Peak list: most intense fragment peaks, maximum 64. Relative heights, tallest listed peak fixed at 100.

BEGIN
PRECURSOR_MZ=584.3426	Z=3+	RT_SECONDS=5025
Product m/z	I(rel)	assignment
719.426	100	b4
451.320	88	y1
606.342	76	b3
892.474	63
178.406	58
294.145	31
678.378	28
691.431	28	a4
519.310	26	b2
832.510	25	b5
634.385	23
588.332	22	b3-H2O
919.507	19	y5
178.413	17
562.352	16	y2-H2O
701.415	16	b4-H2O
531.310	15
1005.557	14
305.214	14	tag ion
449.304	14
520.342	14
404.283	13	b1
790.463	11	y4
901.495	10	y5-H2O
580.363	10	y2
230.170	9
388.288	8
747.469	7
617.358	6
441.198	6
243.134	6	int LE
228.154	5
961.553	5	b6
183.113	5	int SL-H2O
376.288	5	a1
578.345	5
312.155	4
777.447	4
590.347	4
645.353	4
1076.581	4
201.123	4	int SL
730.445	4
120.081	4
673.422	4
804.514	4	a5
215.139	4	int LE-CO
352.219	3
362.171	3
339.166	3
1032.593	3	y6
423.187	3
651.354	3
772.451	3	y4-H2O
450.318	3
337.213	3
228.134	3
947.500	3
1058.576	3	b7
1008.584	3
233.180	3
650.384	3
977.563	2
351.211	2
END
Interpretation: [TMTpro]-VDSLLEN[Ammonia-loss]LEK[TMTpro] - 75%
Observed mass: 1750.006 Da

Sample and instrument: Species sampled: Homo sapiens. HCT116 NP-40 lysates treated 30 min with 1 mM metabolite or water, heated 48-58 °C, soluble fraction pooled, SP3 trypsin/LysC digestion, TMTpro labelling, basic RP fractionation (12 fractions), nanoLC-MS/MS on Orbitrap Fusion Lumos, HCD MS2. Sample details: strain: HCT116; material: cell lysate; extract: soluble fraction after 48-58 °C heat gradient; multiplexed treatments: water control, O-acetyl-ADP-ribose, ADP-ribose, nicotinamide, NAD, AMP (1 mM each). The peptides result from digestion with trypsin. Spectra were recorded on Orbitrap Fusion Lumos using HCD fragmentation.